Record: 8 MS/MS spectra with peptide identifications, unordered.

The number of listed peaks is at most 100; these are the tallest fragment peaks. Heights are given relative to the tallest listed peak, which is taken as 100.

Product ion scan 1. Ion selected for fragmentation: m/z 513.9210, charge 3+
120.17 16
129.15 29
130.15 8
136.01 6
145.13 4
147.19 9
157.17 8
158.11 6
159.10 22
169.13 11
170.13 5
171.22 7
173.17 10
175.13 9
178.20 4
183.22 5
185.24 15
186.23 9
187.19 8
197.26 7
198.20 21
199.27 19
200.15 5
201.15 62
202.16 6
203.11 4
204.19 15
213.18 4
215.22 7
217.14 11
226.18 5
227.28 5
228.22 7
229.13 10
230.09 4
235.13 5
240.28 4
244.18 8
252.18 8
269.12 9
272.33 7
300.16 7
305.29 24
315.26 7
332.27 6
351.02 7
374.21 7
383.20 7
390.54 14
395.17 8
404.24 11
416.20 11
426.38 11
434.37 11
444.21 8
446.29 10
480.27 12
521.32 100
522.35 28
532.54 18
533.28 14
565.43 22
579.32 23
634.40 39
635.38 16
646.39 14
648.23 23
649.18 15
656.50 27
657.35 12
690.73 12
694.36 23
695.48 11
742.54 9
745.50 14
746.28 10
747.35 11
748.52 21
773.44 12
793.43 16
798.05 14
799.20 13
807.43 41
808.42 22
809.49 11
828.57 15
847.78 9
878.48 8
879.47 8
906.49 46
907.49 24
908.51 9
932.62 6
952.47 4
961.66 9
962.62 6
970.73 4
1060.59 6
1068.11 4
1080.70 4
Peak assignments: {"147.19": "y1", "204.19": "y2", "305.29": "y3", "434.37": "y4", "521.32": "y5", "634.40": "y6", "961.66": "y8", "1060.59": "y9", "656.50": "y11++", "229.13": "b2", "480.27": "b4", "579.32": "b5", "807.43": "b6", "404.24": "b6++", "906.49": "b7", "129.15": "y1-H2O", "201.15": "a2", "315.26": "a3", "522.35": "y5 isotope", "635.38": "y6 isotope", "808.42": "b6 isotope", "907.49": "b7 isotope", "962.62": "y8 isotope"}
Peptide call: DLNHVC[+125.0477]VISETGK - 90%

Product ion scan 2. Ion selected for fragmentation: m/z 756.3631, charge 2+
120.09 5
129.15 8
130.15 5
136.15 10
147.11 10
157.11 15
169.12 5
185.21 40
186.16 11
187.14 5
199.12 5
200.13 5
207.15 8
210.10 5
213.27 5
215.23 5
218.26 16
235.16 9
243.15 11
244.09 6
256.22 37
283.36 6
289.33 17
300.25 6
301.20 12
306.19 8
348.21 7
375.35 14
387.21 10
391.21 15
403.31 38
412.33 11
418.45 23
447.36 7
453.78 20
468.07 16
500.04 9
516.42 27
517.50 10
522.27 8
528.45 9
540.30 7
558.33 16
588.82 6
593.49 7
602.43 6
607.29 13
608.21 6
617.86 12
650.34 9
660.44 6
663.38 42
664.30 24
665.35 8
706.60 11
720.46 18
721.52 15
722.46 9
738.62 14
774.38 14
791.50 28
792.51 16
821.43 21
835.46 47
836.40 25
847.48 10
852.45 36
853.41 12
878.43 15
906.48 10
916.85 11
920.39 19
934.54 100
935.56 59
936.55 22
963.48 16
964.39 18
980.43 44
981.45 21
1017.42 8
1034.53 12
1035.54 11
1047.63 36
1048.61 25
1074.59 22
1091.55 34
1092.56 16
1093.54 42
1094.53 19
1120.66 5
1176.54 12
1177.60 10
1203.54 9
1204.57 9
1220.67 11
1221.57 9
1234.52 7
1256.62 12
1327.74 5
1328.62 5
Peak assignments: {"147.11": "y1", "375.35": "y2", "522.27": "y3", "650.34": "y4", "852.45": "y6", "980.43": "y7", "1093.54": "y8", "1256.62": "y9", "1327.74": "y10", "185.21": "b2", "256.22": "b3", "660.44": "b6", "129.15": "y1-H2O", "963.48": "y7-NH3", "1120.66": "b10-NH3", "157.11": "a2", "391.21": "a4", "120.09": "imm F", "136.15": "imm Y", "853.41": "y6 isotope", "981.45": "y7 isotope", "1094.53": "y8 isotope", "1328.62": "y10 isotope"}
Peptide call: IAAYLQSDQFC[+125.0477]K - 90%

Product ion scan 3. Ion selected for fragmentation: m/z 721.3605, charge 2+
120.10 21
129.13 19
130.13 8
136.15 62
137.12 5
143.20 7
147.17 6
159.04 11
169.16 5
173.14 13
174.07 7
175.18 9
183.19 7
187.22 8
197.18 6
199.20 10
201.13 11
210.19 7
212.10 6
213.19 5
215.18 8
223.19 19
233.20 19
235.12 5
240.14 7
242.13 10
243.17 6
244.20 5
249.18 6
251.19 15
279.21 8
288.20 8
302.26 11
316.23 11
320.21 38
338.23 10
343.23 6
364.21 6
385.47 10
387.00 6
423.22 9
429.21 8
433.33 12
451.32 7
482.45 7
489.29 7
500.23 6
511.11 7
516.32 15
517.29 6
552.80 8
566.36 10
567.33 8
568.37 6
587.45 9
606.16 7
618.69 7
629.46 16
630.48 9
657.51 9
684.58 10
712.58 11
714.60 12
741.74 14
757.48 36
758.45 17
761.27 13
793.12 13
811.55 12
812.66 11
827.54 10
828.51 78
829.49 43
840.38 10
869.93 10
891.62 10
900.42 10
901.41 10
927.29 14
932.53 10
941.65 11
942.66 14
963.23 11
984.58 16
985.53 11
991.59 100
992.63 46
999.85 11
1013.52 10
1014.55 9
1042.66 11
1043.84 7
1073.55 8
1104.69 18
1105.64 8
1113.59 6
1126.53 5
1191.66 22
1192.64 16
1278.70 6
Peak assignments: {"175.18": "y1", "288.20": "y2", "516.32": "y3", "629.46": "y4", "757.48": "y5", "828.51": "y6", "991.59": "y7", "1104.69": "y8", "552.80": "y8++", "1191.66": "y9", "1278.70": "y10", "251.19": "b2", "338.23": "b3", "451.32": "b4", "233.20": "b2-H2O", "320.21": "b3-H2O", "433.33": "b4-H2O", "223.19": "a2", "423.22": "a4", "712.58": "precursor-H2O++", "517.29": "y3 isotope", "758.45": "y5 isotope", "829.49": "y6 isotope", "992.63": "y7 isotope", "1105.64": "y8 isotope", "1192.64": "y9 isotope"}
Peptide call: YSSLYAQLC[+125.0477]LR - 90%

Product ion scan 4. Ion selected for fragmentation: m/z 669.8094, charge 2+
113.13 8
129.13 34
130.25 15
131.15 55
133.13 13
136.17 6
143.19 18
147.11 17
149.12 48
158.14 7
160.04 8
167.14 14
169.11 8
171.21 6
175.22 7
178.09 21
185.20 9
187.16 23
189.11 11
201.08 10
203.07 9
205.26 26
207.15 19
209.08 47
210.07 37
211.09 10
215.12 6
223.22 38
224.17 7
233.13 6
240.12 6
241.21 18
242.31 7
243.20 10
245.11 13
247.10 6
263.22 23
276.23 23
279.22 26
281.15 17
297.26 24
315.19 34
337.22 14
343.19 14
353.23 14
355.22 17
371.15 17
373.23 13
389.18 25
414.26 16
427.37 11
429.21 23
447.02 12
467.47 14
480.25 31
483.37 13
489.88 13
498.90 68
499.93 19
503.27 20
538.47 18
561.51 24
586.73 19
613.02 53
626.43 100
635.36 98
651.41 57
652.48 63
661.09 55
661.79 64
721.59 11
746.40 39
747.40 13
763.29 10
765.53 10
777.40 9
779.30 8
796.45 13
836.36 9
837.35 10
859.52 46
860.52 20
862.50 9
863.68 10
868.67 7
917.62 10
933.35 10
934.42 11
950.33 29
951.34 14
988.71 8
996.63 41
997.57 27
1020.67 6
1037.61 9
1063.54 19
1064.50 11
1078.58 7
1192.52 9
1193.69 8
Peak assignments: {"147.11": "y1", "276.23": "y2", "389.18": "y3", "503.27": "y4", "746.40": "y6", "859.52": "y7", "996.63": "y8", "498.90": "y8++", "613.02": "y9++", "343.19": "b2", "480.25": "b3", "836.36": "b6", "950.33": "b7", "1063.54": "b8", "1192.52": "b9", "129.13": "y1-H2O", "933.35": "b7-NH3", "315.19": "a2", "661.09": "precursor-H2O++", "661.79": "precursor-NH3++", "747.40": "y6 isotope", "860.52": "y7 isotope", "951.34": "b7 isotope", "997.57": "y8 isotope", "1064.50": "b8 isotope", "1193.69": "b9 isotope"}
Peptide call: NC[+125.0477]HLNENIEK - 90%

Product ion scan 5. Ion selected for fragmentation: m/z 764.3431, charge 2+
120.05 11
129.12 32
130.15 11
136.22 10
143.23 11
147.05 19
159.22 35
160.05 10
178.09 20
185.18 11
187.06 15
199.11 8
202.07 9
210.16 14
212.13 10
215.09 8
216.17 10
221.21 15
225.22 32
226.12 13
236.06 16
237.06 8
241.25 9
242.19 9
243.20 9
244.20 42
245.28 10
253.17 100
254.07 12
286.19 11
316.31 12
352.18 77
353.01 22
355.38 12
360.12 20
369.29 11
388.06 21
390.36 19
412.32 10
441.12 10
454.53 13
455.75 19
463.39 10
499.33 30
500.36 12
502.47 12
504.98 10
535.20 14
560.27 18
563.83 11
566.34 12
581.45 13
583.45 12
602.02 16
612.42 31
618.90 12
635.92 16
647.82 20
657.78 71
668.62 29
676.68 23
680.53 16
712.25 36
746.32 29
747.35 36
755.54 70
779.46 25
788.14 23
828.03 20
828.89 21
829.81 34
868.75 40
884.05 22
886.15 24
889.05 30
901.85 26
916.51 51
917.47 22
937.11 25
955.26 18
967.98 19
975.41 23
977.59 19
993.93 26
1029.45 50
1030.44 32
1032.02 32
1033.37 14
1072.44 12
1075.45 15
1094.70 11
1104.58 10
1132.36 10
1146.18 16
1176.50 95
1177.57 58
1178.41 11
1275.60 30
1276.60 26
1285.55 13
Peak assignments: {"147.05": "y1", "244.20": "y2", "916.51": "y7", "1029.45": "y8", "1176.50": "y9", "1275.60": "y10", "253.17": "b2", "352.18": "b3", "499.33": "b4", "612.42": "b5", "129.12": "y1-H2O", "225.22": "a2", "755.54": "precursor-H2O++", "120.05": "imm F", "353.01": "b3 isotope", "500.36": "b4 isotope", "917.47": "y7 isotope", "1030.44": "y8 isotope", "1177.57": "y9 isotope", "1276.60": "y10 isotope"}
Peptide call: DHVFLC[+125.0477]EGEEPK - 90%

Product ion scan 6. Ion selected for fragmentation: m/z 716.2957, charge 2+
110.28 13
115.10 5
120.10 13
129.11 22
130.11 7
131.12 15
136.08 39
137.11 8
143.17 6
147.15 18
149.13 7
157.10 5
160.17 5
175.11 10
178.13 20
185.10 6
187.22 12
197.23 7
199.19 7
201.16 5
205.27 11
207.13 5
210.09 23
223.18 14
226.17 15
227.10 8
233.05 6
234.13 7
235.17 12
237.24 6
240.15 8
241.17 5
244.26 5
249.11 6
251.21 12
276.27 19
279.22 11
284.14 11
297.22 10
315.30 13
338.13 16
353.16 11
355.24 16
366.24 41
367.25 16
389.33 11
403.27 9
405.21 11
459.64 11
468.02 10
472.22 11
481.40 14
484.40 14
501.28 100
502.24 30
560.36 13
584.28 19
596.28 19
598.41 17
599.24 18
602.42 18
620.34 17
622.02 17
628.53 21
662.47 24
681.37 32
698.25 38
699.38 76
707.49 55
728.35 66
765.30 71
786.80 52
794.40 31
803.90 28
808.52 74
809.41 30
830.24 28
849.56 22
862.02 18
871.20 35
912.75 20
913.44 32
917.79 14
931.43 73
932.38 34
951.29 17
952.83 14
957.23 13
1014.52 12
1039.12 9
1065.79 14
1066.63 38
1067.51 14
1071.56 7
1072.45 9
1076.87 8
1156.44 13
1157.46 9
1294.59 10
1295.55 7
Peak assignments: {"147.15": "y1", "276.27": "y2", "501.28": "y4", "602.42": "y5", "1066.63": "y9", "1294.59": "y10", "366.24": "b2", "481.40": "b3", "596.28": "b4", "830.24": "b6", "931.43": "b7", "1156.44": "b9", "129.11": "y1-H2O", "484.40": "y4-NH3", "913.44": "b7-H2O", "338.13": "a2", "707.49": "precursor-H2O++", "120.10": "imm F", "502.24": "y4 isotope", "932.38": "b7 isotope", "1067.51": "y9 isotope", "1157.46": "b9 isotope", "1295.55": "y10 isotope"}
Peptide call: HC[+125.0477]DDSFTPQEK - 90%

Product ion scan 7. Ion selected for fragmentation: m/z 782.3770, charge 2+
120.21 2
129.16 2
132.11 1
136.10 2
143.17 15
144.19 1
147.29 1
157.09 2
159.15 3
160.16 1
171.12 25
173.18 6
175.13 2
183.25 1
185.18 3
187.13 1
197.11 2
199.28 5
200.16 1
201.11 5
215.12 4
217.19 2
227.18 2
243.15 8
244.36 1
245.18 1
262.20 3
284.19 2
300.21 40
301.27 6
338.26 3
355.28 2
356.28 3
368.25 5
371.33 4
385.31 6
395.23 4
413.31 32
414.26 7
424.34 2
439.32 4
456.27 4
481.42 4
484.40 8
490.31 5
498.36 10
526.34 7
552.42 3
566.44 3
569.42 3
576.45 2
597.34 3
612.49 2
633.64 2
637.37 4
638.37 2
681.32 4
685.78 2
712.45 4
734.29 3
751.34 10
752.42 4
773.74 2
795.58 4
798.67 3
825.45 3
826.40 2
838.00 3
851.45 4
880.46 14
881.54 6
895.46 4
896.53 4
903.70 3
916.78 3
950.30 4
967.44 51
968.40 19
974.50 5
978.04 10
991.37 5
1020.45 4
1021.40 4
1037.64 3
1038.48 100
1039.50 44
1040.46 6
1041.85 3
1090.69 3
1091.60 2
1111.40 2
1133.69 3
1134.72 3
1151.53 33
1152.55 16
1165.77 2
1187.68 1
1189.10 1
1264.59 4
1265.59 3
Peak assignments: {"175.13": "y1", "262.20": "y2", "490.31": "y3", "637.37": "y4", "751.34": "y5", "880.46": "y6", "967.44": "y7", "1038.48": "y8", "1151.53": "y9", "1264.59": "y10", "171.12": "b2", "300.21": "b3", "413.31": "b4", "526.34": "b5", "597.34": "b6", "734.29": "y5-NH3", "1020.45": "y8-H2O", "395.23": "b4-H2O", "143.17": "a2", "385.31": "a4", "498.36": "a5", "569.42": "a6", "120.21": "imm F", "414.26": "b4 isotope", "638.37": "y4 isotope", "752.42": "y5 isotope", "881.54": "y6 isotope", "968.40": "y7 isotope", "1039.50": "y8 isotope", "1152.55": "y9 isotope", "1265.59": "y10 isotope"}
Peptide call: GLELIASENFC[+125.0477]SR - 90%

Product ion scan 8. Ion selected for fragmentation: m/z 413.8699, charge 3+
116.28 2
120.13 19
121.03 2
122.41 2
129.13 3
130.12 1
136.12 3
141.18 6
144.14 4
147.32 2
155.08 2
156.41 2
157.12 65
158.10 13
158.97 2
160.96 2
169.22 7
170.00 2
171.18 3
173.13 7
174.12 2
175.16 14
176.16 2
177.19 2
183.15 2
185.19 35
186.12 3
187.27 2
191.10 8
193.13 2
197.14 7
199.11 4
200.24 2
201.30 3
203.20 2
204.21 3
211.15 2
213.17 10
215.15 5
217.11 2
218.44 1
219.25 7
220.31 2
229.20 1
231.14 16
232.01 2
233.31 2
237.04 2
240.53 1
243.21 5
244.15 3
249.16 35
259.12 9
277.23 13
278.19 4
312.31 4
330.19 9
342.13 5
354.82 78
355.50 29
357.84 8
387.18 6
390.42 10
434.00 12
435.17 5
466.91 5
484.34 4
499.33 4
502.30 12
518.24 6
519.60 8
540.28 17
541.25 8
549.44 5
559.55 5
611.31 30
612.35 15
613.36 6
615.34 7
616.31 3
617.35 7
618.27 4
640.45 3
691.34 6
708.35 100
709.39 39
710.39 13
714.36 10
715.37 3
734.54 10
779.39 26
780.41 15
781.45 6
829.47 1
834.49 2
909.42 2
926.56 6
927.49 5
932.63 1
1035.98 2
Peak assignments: {"175.16": "y1", "312.31": "y2", "540.28": "y3", "611.31": "y4", "708.35": "y5", "354.82": "y5++", "779.39": "y6", "926.56": "y7", "185.19": "b2", "691.34": "y5-NH3", "157.12": "a2 or y1-H2O", "231.14": "b4++ or y5-NH3+++", "390.42": "y6++ or y9+++", "120.13": "imm F", "541.25": "y3 isotope", "612.35": "y4 isotope", "709.39": "y5 isotope", "780.41": "y6 isotope"}
Peptide call: ALEFAPAC[+125.0477]HR - 90%

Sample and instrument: Species sampled: Homo sapiens. Digested with trypsin. The fragment scans are low resolution (about ±0.5 m/z).